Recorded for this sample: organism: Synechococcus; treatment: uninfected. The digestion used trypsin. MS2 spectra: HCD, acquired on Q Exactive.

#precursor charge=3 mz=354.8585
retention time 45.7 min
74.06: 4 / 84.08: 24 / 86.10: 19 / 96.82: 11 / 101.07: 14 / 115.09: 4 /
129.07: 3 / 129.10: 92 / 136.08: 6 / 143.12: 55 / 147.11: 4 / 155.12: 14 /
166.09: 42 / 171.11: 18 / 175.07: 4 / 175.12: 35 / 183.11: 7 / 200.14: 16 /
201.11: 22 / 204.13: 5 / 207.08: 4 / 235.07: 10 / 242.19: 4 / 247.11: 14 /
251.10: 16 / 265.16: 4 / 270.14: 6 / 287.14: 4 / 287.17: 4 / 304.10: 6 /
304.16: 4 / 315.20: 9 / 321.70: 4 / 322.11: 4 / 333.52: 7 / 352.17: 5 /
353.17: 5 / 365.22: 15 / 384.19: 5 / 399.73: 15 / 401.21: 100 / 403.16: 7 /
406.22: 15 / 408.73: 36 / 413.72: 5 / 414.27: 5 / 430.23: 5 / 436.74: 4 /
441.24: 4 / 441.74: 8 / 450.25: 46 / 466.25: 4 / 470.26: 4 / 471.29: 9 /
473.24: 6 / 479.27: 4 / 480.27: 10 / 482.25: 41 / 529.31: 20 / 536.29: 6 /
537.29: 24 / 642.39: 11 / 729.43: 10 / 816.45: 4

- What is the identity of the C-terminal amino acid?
  R, that is, arginine.

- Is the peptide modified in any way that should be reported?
  Yes, the peptide bears oxidation on M2.

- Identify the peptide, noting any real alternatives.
  - VM[+15.9949]SSLKPER, probability 99%

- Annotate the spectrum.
  401.21: y3, 450.25: y8-CH4SO(2+), 482.25: y8(2+), 408.73: y7(2+), 175.12: y1, 84.08: imm K-NH3, 201.11: y3(2+), 529.31: y4, 86.10: imm L/I, 365.22: y6(2+), 399.73: y7-H2O(2+), 247.11: b2, 642.39: y5, 235.07: int M[+15.9949]S, 729.43: y6, 183.11: b2-CH4SO, 333.52: parent-CH4SO(3+), 403.16: b4-H2O, 270.14: b3-CH4SO, 473.24: y8-H2O(2+), 304.10: int M[+15.9949]SS-H2O, 384.19: y3-NH3, 175.07: int SS, 304.16: y2, 322.11: int M[+15.9949]SS, 265.16: y4(2+), 816.45: y7, 321.70: y5(2+), 207.08: int M[+15.9949]S-CO, 242.19: int LK, 470.26: b5-CH4SO